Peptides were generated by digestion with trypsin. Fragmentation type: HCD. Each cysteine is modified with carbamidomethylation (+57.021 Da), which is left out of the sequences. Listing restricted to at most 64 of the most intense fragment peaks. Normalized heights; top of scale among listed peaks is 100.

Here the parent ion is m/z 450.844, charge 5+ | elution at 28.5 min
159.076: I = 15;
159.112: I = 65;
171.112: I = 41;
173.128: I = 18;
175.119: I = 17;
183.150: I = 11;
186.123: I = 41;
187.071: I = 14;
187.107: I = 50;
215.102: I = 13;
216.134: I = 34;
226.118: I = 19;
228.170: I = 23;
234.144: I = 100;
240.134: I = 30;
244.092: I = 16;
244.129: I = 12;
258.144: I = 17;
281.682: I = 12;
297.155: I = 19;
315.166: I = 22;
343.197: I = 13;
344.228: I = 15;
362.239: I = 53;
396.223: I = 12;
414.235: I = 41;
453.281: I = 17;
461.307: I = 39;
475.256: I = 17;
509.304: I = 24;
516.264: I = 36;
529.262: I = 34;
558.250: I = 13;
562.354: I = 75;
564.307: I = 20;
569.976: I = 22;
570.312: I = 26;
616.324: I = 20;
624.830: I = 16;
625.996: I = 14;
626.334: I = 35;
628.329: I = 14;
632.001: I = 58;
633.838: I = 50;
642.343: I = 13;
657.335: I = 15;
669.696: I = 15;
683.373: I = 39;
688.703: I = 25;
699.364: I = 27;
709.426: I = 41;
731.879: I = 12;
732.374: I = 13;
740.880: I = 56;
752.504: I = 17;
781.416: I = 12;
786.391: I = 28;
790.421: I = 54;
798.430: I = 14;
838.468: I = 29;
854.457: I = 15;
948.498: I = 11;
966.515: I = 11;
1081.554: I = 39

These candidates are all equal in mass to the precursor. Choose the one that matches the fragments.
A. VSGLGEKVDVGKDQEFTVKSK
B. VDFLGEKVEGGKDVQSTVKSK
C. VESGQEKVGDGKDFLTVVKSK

Answer: A

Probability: 0.99
Explained peaks:
159.076,internal-GE-CO
159.112,a2
171.112,internal-GL
186.123,internal-GK
187.071,internal-GE
187.107,b2
215.102,internal-VD
216.134,a3
226.118,b3-H2O
228.170,internal-KV
234.144,y2
240.134,internal-EK-H2O
244.092,internal-DQ
244.129,b3
258.144,internal-EK
281.682,y5²⁺
297.155,internal-GEK-H2O
315.166,internal-GEK
343.197,internal-KVD
344.228,y3-H2O
362.239,y3
396.223,b5-H2O
414.235,b5
461.307,y4
475.256,y8-NH3²⁺
562.354,y5
569.976,y15³⁺
570.312,y15³⁺+i
624.830,y11-H2O²⁺
632.001,y17³⁺
633.838,y11²⁺
669.696,y18³⁺
683.373,y12²⁺
688.703,y19³⁺
709.426,y6
731.879,y13-H2O²⁺
732.374,y13-NH3²⁺
740.880,y13²⁺
781.416,y14-H2O²⁺
790.421,y14²⁺
838.468,y7
854.457,y15²⁺
966.515,y8
1081.554,y9